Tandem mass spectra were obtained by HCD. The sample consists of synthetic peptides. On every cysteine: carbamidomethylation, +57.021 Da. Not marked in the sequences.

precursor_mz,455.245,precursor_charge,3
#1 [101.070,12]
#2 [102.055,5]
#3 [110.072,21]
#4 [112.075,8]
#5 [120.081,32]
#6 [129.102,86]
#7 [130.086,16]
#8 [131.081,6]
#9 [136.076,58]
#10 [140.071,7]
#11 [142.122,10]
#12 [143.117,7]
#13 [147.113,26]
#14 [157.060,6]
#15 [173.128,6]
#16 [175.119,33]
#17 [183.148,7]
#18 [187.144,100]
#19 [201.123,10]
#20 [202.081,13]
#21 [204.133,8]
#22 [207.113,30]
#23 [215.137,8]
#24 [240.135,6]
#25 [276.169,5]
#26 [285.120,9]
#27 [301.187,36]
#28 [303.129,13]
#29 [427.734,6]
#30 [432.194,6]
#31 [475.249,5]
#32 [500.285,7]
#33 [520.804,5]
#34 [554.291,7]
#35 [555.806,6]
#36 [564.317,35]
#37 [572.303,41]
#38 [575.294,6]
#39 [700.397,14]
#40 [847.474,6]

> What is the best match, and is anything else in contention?
TISNTFKPSSPGK
Match confidence: 99%

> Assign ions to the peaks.
147.113	y(1)
204.133	y(2)
301.187	y(3)
475.249	y(5)
572.303	y(6)
700.397	y(7)
847.474	y(8)
575.294	y(11)(2+)
215.137	b(2)
129.102	y(1)-H2O
130.086	y(1)-NH3
554.291	y(6)-H2O
187.144	a(2)
173.128	int IS-CO
201.123	int IS
202.081	int SN
276.169	int FK
285.120	int SNT-H2O
303.129	int SNT
120.081	imm F

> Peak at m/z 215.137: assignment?
m/z 215.137 is assigned as b(2), that is, the first 2 residues (TI), charge 1+.